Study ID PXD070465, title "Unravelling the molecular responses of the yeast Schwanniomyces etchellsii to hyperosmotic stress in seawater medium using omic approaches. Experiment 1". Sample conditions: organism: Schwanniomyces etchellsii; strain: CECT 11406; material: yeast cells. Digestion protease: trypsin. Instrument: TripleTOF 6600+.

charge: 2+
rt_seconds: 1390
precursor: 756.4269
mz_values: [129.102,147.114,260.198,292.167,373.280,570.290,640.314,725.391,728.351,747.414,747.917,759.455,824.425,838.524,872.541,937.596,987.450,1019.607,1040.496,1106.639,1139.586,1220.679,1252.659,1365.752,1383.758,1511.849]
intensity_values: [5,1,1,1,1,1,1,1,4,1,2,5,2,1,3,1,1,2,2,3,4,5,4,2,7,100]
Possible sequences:
#1 KYNSFIASEVLIK	confident
Calculated mass: 1510.8395 Da; Explained intensity: 95%; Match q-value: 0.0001; Order taken from the database: S8-E9
Ion assignments: y1-H2O at 129.102 | y1 at 147.114 | y2 at 260.198 | b2 at 292.167 | y3 at 373.280 | b10²⁺ at 570.290 | b5 at 640.314 | precursor-H2O²⁺ at 747.414 | precursor-NH3²⁺ at 747.917 | y7 at 759.455 | b7 at 824.425 | y8 at 872.541 | y9 at 1019.607 | b9 at 1040.496 | y10 at 1106.639 | b10 at 1139.586 | y11 at 1220.679 | b11 at 1252.659 | b12 at 1365.752 | y12 at 1383.758 | precursor at 1511.849